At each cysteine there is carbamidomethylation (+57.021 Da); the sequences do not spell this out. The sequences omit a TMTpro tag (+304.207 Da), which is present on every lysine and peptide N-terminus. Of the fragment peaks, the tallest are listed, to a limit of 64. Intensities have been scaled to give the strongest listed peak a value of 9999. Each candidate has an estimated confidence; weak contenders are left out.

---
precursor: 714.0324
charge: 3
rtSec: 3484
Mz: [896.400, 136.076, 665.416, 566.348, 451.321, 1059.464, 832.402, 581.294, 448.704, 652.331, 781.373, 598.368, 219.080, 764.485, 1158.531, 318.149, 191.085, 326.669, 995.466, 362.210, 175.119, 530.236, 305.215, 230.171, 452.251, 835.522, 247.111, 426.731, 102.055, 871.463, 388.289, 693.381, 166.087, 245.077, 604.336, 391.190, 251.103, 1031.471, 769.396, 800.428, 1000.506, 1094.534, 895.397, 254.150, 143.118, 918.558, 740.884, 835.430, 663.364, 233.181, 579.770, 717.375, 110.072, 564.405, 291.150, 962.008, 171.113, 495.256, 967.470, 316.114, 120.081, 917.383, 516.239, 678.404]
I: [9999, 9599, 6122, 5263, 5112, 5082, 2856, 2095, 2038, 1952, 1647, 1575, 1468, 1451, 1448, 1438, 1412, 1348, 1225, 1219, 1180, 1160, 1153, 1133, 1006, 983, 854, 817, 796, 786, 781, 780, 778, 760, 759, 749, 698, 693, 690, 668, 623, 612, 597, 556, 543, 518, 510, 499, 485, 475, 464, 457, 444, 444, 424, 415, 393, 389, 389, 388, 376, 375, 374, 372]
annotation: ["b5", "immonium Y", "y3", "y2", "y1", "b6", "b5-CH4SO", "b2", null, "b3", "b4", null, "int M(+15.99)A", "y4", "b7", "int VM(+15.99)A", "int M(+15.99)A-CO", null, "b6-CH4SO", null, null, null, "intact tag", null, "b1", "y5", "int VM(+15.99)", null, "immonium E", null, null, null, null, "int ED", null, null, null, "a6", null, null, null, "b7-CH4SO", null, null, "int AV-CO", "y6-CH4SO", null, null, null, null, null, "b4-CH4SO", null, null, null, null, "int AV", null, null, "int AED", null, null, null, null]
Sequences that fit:
#1 M(+15.99)EAEDYVM(+15.99)AVVDK, probability 99%
Modified residues: oxidation on M1 and oxidation on M8
Precursor mass error: +1.3 ppm
Explained intensity: 73%
Cleavages seen: 12 of 12
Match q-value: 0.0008
Taxon: Homo sapiens

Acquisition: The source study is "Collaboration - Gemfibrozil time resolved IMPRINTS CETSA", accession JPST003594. Organism: Homo sapiens. PC3 cells treated with gemfibrozil or DMSO, heat-challenged at several temperatures, soluble proteins digested, TMT16 labelled and pooled per temperature, fractionated offline, analysed on a Q Exactive. Conditions of this sample: strain: PC3; fraction: 7. Digestion of the proteins employed trypsin. Instrument used: Q Exactive. Fragmentation used: HCD.